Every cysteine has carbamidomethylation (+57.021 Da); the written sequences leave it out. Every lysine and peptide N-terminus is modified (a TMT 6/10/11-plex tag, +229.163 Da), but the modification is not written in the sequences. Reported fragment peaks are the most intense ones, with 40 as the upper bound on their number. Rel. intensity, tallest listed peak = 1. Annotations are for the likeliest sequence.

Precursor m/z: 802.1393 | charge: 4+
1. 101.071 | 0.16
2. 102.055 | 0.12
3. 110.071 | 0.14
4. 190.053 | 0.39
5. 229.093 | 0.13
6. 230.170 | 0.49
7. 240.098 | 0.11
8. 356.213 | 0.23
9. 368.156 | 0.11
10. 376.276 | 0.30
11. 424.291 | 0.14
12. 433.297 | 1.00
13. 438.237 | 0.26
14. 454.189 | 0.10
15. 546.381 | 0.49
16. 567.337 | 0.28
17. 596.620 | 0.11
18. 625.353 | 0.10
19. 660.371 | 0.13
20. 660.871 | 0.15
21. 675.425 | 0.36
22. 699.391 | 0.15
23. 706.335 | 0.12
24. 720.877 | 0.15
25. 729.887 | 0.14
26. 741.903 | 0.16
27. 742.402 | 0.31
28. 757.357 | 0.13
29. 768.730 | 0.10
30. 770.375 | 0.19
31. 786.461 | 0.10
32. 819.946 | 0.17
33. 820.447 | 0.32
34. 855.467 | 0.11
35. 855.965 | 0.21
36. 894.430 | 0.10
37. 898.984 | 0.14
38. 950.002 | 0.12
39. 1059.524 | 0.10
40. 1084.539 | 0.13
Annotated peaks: y1 +K at 376.28, y2 +G at 433.30, y3 +I at 546.38, y4 +E at 675.43, y10(2+) at 660.87, y5-17 at 786.46, y17-18(2+) at 1059.52, b6-98(2+) at 438.24, b14-98(2+) at 894.43, imm. Q at 101.07, imm. E at 102.06, imm. H at 110.07, intact tag at 230.17
Putative IDs:
1. RPGEHS(ph)PGRPECSEVTESTQEIGK: strong
Modified residues: phosphorylation on S6; Share of listed intensity explained: 46%; Bonds covered: 5 of 23; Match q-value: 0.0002; Organism: Rattus norvegicus; Observed mass: 3204.528 Da

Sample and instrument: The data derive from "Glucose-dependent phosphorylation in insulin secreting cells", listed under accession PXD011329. The sample comes from Rattus norvegicus. The digest was prepared with trypsin. The experiment used LTQ Orbitrap Elite as its mass spectrometer.